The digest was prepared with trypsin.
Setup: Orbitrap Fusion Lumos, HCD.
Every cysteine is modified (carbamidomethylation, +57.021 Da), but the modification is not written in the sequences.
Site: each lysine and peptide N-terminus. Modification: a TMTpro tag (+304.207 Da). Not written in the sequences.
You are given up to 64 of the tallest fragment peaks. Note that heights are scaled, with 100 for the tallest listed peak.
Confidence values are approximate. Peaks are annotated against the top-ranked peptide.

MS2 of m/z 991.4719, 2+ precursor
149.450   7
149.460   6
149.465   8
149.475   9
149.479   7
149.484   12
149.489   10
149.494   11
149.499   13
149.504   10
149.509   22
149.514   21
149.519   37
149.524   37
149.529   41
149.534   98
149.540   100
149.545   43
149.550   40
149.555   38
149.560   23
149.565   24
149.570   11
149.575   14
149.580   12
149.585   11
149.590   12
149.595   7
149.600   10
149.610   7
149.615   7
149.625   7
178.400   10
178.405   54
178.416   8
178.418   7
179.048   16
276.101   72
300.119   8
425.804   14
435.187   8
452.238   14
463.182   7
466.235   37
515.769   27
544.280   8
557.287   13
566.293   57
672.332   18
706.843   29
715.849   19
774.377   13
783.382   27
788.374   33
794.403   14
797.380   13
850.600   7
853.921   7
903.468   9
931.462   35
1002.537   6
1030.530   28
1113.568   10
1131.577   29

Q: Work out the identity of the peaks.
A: 179.048: y1 +C; 276.101: y2 +P; 794.403: b4; 931.462: b5 +H; 1030.530: b6 +V; 1131.577: b7 +T; 566.293: b7++; 672.332: b9++ +PD; 715.849: b10++ +S; 797.380: b11++ +Y; 853.921: b12++ +I; 1113.568: b7-H2O; 557.287: b7-H2O++; 706.843: b10-H2O++; 788.374: b11-H2O++; 903.468: a5; 1002.537: a6; 300.119: int. PDS; 463.182: int. PDSY

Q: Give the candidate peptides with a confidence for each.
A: DLCTHVTPDSYIPC
Chance of being right: 99%

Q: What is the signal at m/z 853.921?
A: The identity of the m/z 853.921 peak is b12++: the first 12 residues (DLCTHVTPDSYI), charge 2+.

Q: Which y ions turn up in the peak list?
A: y1 and y2.

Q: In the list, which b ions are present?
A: b4, b5, b6, b7, b9, b10, b11 and b12.

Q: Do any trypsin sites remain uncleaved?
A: No, none.